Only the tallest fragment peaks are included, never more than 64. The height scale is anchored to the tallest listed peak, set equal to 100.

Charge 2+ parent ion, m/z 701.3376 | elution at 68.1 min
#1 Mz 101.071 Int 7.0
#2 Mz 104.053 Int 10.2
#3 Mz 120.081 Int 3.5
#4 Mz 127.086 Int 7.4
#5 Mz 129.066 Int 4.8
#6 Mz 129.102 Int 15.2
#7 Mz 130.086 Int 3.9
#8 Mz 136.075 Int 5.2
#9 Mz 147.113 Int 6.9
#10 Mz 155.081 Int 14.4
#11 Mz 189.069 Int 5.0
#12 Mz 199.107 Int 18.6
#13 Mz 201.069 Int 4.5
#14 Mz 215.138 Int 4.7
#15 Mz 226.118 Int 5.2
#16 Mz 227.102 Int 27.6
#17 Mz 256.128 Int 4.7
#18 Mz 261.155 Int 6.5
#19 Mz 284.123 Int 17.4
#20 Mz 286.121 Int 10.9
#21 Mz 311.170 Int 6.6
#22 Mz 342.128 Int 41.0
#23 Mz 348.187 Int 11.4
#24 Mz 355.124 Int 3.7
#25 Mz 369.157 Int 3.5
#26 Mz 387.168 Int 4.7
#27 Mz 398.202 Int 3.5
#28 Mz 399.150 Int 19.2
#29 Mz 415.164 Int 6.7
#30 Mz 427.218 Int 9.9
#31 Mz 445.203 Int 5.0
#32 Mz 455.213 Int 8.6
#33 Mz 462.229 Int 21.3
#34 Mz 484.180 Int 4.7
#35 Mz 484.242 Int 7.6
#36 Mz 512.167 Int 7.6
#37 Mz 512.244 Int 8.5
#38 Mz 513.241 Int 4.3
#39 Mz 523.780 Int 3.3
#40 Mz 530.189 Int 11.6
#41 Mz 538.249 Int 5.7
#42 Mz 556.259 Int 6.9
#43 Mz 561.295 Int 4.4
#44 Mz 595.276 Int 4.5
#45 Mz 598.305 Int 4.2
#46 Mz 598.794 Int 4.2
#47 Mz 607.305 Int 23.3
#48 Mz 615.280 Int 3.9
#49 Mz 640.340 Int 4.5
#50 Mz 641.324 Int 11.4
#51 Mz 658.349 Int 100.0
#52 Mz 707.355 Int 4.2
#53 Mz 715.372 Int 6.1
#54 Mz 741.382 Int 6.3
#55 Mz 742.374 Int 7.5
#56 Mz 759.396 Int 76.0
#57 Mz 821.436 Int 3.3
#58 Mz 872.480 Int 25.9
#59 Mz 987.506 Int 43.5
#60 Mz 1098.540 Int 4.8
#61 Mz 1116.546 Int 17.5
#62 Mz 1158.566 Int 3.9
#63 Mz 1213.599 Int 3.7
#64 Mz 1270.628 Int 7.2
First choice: MGPEDITPVNSNK
Certainty: 99%
Mods: none
Chemical formula: C58H96N16O22S
Calculated monoisotopic mass: 1400.6606 Da
Precursor error: +0.0 ppm
Share of listed intensity explained: 87%
Source protein: Protein LDB19 (LDB19, Q12502)
Taxon: Saccharomyces cerevisiae
Ions assigned:
#1 Mz 101.071 Int 7.0 <unknown>
#2 Mz 104.053 Int 10.2 <immonium M>
#3 Mz 120.081 Int 3.5 <unknown>
#4 Mz 127.086 Int 7.4 <internal-GP-CO>
#5 Mz 129.066 Int 4.8 <unknown>
#6 Mz 129.102 Int 15.2 <y1-H2O>
#7 Mz 130.086 Int 3.9 <y1-NH3>
#8 Mz 136.075 Int 5.2 <unknown>
#9 Mz 147.113 Int 6.9 <y1>
#10 Mz 155.081 Int 14.4 <internal-GP>
#11 Mz 189.069 Int 5.0 <b2>
#12 Mz 199.107 Int 18.6 <internal-TP>
#13 Mz 201.069 Int 4.5 <unknown>
#14 Mz 215.138 Int 4.7 <internal-IT>
#15 Mz 226.118 Int 5.2 <unknown>
#16 Mz 227.102 Int 27.6 <internal-PE>
#17 Mz 256.128 Int 4.7 <unknown>
#18 Mz 261.155 Int 6.5 <y2>
#19 Mz 284.123 Int 17.4 <internal-GPE>
#20 Mz 286.121 Int 10.9 <b3>
#21 Mz 311.170 Int 6.6 <internal-PVN>
#22 Mz 342.128 Int 41.0 <internal-PED>
#23 Mz 348.187 Int 11.4 <y3>
#24 Mz 355.124 Int 3.7 <unknown>
#25 Mz 369.157 Int 3.5 <unknown>
#26 Mz 387.168 Int 4.7 <a4>
#27 Mz 398.202 Int 3.5 <internal-PVNS>
#28 Mz 399.150 Int 19.2 <internal-GPED>
#29 Mz 415.164 Int 6.7 <b4>
#30 Mz 427.218 Int 9.9 <internal-DITP>
#31 Mz 445.203 Int 5.0 <y4-NH3>
#32 Mz 455.213 Int 8.6 <internal-PEDI>
#33 Mz 462.229 Int 21.3 <y4>
#34 Mz 484.180 Int 4.7 <unknown>
#35 Mz 484.242 Int 7.6 <unknown>
#36 Mz 512.167 Int 7.6 <unknown>
#37 Mz 512.244 Int 8.5 <internal-PVNSN>
#38 Mz 513.241 Int 4.3 <unknown>
#39 Mz 523.780 Int 3.3 <unknown>
#40 Mz 530.189 Int 11.6 <b5>
#41 Mz 538.249 Int 5.7 <unknown>
#42 Mz 556.259 Int 6.9 <internal-PEDIT>
#43 Mz 561.295 Int 4.4 <y5>
#44 Mz 595.276 Int 4.5 <unknown>
#45 Mz 598.305 Int 4.2 <y11-H2O²⁺>
#46 Mz 598.794 Int 4.2 <y11-NH3²⁺>
#47 Mz 607.305 Int 23.3 <y11²⁺>
#48 Mz 615.280 Int 3.9 <unknown>
#49 Mz 640.340 Int 4.5 <y6-H2O>
#50 Mz 641.324 Int 11.4 <y6-NH3>
#51 Mz 658.349 Int 100.0 <y6>
#52 Mz 707.355 Int 4.2 <unknown>
#53 Mz 715.372 Int 6.1 <unknown>
#54 Mz 741.382 Int 6.3 <y7-H2O>
#55 Mz 742.374 Int 7.5 <y7-NH3>
#56 Mz 759.396 Int 76.0 <y7>
#57 Mz 821.436 Int 3.3 <unknown>
#58 Mz 872.480 Int 25.9 <y8>
#59 Mz 987.506 Int 43.5 <y9>
#60 Mz 1098.540 Int 4.8 <y10-H2O>
#61 Mz 1116.546 Int 17.5 <y10>
#62 Mz 1158.566 Int 3.9 <unknown>
#63 Mz 1213.599 Int 3.7 <y11>
#64 Mz 1270.628 Int 7.2 <y12>

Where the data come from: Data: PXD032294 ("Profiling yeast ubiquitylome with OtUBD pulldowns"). The sample analysed here came from Saccharomyces cerevisiae. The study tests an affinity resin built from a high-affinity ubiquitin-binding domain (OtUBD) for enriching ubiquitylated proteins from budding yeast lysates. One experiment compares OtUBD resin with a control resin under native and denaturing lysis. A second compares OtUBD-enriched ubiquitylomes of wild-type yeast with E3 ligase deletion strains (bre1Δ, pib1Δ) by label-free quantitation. The sample: material: whole cell lysate, affinity pulldown eluate; medium: YPD; time: mid-exponential phase. The sample was digested using trypsin. Data were collected on Q Exactive.